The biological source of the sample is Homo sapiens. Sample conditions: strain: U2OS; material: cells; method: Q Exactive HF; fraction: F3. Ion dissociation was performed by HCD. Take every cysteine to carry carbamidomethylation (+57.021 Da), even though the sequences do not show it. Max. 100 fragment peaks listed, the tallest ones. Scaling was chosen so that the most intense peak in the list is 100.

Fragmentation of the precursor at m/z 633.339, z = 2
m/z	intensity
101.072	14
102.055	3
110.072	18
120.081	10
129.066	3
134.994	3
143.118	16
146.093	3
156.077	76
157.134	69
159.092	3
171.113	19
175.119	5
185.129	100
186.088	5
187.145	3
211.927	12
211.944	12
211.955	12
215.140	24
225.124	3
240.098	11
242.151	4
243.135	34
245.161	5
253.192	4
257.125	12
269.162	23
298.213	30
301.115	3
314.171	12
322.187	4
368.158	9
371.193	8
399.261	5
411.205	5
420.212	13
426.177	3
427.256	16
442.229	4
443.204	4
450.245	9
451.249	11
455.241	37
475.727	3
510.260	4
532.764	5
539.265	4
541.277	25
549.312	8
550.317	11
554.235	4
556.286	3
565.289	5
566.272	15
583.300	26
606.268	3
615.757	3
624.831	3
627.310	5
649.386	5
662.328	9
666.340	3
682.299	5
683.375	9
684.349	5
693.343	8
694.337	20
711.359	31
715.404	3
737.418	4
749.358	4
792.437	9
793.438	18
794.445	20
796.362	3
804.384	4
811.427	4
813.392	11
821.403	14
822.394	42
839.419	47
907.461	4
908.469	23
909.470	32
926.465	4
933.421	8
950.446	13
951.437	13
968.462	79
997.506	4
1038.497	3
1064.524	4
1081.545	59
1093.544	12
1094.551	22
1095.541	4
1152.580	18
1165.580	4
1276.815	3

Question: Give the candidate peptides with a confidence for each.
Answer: LALEQQQWLH (prob. 99%)

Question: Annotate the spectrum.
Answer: 156.08 is y1+ +H | 269.16 is y2+ +L | 455.24 is y3+ +W | 583.30 is y4+ +Q | 711.36 is y5+ +Q | 839.42 is y6+ +Q | 420.21 is y6++ | 968.46 is y7+ +E | 1081.55 is y8+ +L | 541.28 is y8++ | 1152.58 is y9+ +A | 185.13 is b2+ +LA | 298.21 is b3+ +L | 427.26 is b4+ +E | 683.38 is b6+ +QQ | 811.43 is b7+ +Q | 997.51 is b8+ +W | 565.29 is y4-H2O+ | 566.27 is y4-NH3+ | 694.34 is y5-NH3+ | 822.39 is y6-NH3+ | 950.45 is y7-H2O+ | 951.44 is y7-NH3+ | 475.73 is y7-H2O++ | 1064.52 is y8-NH3+ | 532.76 is y8-NH3++ | 157.13 is a2+ | 399.26 is a4+ | 215.14 is int LE-CO | 225.12 is int LE-H2O | 243.14 is int LE | 257.13 is int QQ | 314.17 is int ALE | 371.19 is int LEQ | 442.23 is int ALEQ | 443.20 is int QQW | 556.29 is int QQWL | 101.07 is immonium Q | 102.06 is immonium E | 110.07 is immonium H | 159.09 is immonium W

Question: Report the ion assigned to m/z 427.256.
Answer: You are looking at b4+ at m/z 427.256, which corresponds to the first 4 residues (LALE), charge 1+.

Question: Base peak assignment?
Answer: m/z 185.129 corresponds to b2+, i.e. the first 2 residues (LA), charge 1+.